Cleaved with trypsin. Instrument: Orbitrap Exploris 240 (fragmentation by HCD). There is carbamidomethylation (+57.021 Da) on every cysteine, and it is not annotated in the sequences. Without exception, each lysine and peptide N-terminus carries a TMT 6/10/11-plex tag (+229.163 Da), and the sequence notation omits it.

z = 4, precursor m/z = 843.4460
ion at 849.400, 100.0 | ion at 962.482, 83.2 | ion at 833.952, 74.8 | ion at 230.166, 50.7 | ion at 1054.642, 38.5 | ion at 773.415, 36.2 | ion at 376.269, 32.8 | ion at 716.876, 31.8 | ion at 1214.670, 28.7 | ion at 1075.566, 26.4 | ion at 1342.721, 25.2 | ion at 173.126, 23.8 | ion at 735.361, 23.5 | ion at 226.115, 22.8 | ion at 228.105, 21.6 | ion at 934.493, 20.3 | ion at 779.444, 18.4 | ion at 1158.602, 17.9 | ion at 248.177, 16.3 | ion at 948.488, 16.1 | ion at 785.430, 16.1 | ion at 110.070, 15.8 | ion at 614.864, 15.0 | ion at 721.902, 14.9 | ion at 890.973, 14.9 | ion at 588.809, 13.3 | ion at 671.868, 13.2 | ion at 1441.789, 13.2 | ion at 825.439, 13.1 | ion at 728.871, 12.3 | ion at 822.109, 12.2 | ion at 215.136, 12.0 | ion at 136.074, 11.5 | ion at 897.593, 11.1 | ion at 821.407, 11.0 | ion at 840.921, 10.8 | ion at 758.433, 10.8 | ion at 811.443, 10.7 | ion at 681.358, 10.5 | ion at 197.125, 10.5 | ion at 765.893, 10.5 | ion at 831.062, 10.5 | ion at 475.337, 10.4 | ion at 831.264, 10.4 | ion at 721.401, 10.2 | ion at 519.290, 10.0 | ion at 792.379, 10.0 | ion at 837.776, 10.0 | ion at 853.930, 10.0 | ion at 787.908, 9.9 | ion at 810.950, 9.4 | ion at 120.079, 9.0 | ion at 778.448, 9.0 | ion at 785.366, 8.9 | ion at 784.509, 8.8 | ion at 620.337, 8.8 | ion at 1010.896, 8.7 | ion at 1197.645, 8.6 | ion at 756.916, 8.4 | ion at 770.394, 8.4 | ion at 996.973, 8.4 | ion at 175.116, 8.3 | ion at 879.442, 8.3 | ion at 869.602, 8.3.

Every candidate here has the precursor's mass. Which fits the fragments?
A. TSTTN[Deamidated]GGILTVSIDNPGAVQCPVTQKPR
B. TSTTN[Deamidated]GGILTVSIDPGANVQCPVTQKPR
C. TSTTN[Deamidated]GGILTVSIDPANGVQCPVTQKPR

Selected: A, TSTTN[Deamidated]GGILTVSIDNPGAVQCPVTQKPR. b and y ion matches: 19 for A, 17 for B and 16 for C.

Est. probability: 99%
Annotation: 175.116 (y1), 1054.642 (y7), 1214.670 (y8), 1342.721 (y9), 671.868 (y9^2), 1441.789 (y10), 721.401 (y10^2), 756.916 (y11^2), 785.430 (y12^2), 833.952 (y13^2), 890.973 (y14^2), 948.488 (y15^2), 519.290 (b3), 620.337 (b4), 735.361 (b5), 792.379 (b6), 849.400 (b7), 962.482 (b8), 1075.566 (b9), 1197.645 (y8-NH3), 825.439 (y13-NH3^2), 1158.602 (b10-H2O), 821.407 (a7), 934.493 (a8), 197.125 (int. PV), 215.136 (int. LT), 226.115 (int. PGA), 230.166 (whole tag), 721.902 (y10^2+i)